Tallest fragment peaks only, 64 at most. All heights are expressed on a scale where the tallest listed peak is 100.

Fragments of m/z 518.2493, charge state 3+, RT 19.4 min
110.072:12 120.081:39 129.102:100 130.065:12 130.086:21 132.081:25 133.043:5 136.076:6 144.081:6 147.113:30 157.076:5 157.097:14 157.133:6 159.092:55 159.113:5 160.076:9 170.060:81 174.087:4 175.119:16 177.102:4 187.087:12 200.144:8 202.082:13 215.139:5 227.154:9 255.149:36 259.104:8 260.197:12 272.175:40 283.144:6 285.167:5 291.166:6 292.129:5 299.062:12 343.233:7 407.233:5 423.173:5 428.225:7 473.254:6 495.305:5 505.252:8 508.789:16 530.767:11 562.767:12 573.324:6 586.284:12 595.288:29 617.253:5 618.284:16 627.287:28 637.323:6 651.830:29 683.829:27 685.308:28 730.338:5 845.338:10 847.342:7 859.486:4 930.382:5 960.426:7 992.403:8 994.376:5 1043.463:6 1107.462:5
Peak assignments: y1-H2O 129.102; W immonium 159.092; a2 272.175; y1 147.113; y10-CH4SO++ 595.288; y11-CH4SO++ 651.830; y10++ 627.287; y11++ 683.829; y1-NH3 130.086; y10-H2O++ 618.284; y2 260.197; y9++ 562.767; y9-CH4SO++ 530.767; y8++ 505.252; y3-CH4SO 343.233; y5-CH4SO 573.324; y8-CH4SO++ 473.254; y5 637.323; y3 407.233
Interpretation: WIEDRTDTEM(ox)LK (prob. 0.99)
PTMs: oxidation on M10; Chemical formula: C66H105N17O24S; Mass error: +1.4 ppm; Explained intensity: 46%; Bonds covered: 8 of 11; Source protein: Phosphomethylpyrimidine synthase (thiC, B6EGV1); Location: 97-108; Species: Aliivibrio salmonicida; Neutral mass: 1551.726 Da; Order not fixed by the main ion series: R5-D7, T8-E9
Further peaks fit a co-eluting peptide: GVNSGFFC(cam)PC(cam)HGSK [z=3] - b2 157.097; y3 291.166; y4 428.225; y6 685.308; y7 845.338; y8 992.403

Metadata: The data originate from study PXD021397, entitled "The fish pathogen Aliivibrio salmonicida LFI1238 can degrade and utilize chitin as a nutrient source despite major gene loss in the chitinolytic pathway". The sample was sourced from Aliivibrio salmonicida LFI1238. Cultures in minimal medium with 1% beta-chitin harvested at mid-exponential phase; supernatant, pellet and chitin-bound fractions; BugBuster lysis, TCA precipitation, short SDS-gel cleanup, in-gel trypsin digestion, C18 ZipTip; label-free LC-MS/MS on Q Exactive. Experimental condition: strain: LFI1238; medium: minimal medium with 1% beta-chitin as sole carbon source; time: mid-exponential phase. The digestion used trypsin. Which instrument and fragmentation? Q Exactive and HCD.